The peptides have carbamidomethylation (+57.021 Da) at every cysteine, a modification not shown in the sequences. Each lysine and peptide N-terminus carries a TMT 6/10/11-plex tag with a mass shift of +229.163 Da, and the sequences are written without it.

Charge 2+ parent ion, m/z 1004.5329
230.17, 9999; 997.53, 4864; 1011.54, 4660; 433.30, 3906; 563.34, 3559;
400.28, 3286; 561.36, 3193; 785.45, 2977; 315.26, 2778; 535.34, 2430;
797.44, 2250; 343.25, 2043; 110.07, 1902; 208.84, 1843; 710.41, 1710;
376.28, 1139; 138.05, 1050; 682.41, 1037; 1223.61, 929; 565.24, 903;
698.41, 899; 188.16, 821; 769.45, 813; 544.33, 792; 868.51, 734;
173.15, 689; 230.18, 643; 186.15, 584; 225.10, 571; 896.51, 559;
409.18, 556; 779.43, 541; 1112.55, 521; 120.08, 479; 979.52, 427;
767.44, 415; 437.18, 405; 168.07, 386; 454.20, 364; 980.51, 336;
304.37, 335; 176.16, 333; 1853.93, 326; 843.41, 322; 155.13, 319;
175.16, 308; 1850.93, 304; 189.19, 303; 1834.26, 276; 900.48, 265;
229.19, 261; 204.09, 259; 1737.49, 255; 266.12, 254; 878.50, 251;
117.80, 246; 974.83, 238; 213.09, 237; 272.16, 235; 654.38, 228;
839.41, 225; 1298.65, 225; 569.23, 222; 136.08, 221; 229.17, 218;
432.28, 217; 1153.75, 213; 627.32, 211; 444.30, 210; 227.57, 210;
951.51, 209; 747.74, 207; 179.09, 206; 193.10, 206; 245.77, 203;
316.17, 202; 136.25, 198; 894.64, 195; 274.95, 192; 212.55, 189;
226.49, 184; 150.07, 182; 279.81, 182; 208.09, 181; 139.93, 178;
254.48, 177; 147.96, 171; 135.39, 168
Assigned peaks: 110.07 -> imm H; 120.08 -> imm F; 136.08 -> imm Y; 213.09 -> internal DP; 225.10 -> internal SH; 230.17 -> whole tag; 266.12 -> internal HQ; 315.26 -> a_1; 343.25 -> b_1; 376.28 -> y_1; 400.28 -> b_2; 433.30 -> y_2; 437.18 -> internal PDSH; 535.34 -> a_3; 544.33 -> y_3-17; 561.36 -> y_3; 563.34 -> b_3; 565.24 -> internal PDSHQ; 682.41 -> a_4; 698.41 -> y_4; 710.41 -> b_4; 767.44 -> y_5-18; 769.45 -> a_5; 779.43 -> b_5-18; 785.45 -> y_5; 797.44 -> b_5; 868.51 -> a_6; 878.50 -> b_6-18; 896.51 -> b_6; 900.48 -> y_6; 979.52 -> y_7-18; 997.53 -> y_7; 1011.54 -> b_7; 1112.55 -> y_8; 1223.61 -> b_9; 1298.65 -> y_10
Peptide call: LGYFSVDPDSHQGK
How sure: confident
Alternative assignments: none in contention
Chemical formula: C85[13C]8H140N20[15N]2O27
Calculated monoisotopic mass: 2007.0467 Da
Explained intensity: 79%
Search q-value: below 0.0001
Taxon: Homo sapiens
Order not shown by the fragments: none

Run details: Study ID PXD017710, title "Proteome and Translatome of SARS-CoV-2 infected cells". The analysed material came from Homo sapiens. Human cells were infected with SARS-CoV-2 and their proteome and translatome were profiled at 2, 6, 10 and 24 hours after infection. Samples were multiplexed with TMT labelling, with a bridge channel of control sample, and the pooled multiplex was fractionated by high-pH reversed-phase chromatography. Sample details: run type: fraction series; material: cells; fraction: 7. enzyme=trypsin. Which instrument and fragmentation? Q Exactive HF and HCD.